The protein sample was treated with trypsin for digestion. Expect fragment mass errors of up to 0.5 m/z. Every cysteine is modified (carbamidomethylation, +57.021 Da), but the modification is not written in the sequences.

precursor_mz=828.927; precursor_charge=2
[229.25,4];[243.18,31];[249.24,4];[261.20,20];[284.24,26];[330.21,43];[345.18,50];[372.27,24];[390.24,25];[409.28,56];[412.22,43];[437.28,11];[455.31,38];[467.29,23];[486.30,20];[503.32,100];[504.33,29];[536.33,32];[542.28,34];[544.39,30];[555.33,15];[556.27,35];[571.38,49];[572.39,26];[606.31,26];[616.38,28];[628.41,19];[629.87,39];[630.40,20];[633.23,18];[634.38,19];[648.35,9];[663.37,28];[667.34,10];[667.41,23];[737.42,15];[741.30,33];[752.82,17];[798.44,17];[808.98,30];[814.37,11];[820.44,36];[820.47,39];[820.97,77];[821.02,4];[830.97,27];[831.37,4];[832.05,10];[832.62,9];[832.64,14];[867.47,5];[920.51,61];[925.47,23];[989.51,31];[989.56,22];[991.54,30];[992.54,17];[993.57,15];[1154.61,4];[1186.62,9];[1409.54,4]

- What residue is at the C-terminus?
  Lysine, written K.

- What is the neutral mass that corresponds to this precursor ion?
  Mass (neutral) 1655.839 Da, computed as (m/z − 1.00728) × 2.

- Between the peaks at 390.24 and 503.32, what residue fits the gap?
  For a gap of 113.08, the match is leucine or isoleucine (L/I), with residue mass 113.08.

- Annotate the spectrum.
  [(243.18, "y2-H2O"), (261.20, "y2"), (372.27, "y3-H2O"), (390.24, "y3"), (455.31, "b4-NH3"), (486.30, "y4-NH3"), (503.32, "y4"), (504.33, "y4 13C"), (571.38, "b5"), (628.41, "b6"), (634.38, "b11(2+)"), (648.35, "y5-H2O"), (737.42, "y6"), (920.51, "b8"), (991.54, "b9"), (992.54, "b9 13C"), (1154.61, "b10")]

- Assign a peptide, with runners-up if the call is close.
  1) KLETVGYEAYLENK (0.99)

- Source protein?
  Phosphoribosylaminoimidazole carboxylase (ADE2, P21264), residues 558 to 571.

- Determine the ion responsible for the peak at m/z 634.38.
  The signal at m/z 634.38 corresponds to b11(2+), namely the first 11 residues (KLETVGYEAYL), charge 2+.

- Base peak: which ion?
  Identity of m/z 503.32: y4 - the last 4 residues (LENK), charge 1+.